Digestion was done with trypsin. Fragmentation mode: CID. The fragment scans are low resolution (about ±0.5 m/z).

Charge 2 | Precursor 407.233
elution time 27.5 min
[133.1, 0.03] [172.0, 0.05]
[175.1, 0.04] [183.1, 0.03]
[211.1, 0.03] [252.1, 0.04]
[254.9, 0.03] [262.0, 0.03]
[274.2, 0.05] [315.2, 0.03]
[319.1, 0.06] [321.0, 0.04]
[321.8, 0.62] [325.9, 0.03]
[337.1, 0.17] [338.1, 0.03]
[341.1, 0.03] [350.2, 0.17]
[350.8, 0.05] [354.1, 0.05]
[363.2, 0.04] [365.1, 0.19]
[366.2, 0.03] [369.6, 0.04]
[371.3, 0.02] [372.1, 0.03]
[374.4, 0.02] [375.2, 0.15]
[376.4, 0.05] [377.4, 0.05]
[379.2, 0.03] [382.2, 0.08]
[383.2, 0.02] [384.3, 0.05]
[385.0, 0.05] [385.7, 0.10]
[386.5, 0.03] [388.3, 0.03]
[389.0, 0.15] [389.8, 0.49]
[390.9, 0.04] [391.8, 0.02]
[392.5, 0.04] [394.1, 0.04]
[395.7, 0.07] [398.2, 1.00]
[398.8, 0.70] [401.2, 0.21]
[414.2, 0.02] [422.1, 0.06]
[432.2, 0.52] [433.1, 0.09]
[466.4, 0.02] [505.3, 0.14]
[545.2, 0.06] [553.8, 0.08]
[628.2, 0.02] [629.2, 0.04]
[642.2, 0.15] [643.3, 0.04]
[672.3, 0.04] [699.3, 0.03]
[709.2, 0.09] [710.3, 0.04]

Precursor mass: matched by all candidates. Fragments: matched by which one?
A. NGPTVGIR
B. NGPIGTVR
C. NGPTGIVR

Selected: B, NGPIGTVR. Ion types: b and y; matched: 7 for A, 11 for B and 8 for C.

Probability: 0.99
Fragment assignments: y1 175.1, y2 274.2, y3 375.2, y4 432.2, y5 545.2, y6 642.2, y6++ 321.8, y7 699.3, y7++ 350.2, b2 172.0, b4 382.2, y4-H2O 414.2, b3-NH3 252.1, b4-NH3 365.1, b5-NH3 422.1, precursor-H2O++ 398.2, b4-NH3 isotope 366.2, y3 isotope 376.4, b4 isotope 383.2, y4 isotope 433.1, y6 isotope 643.3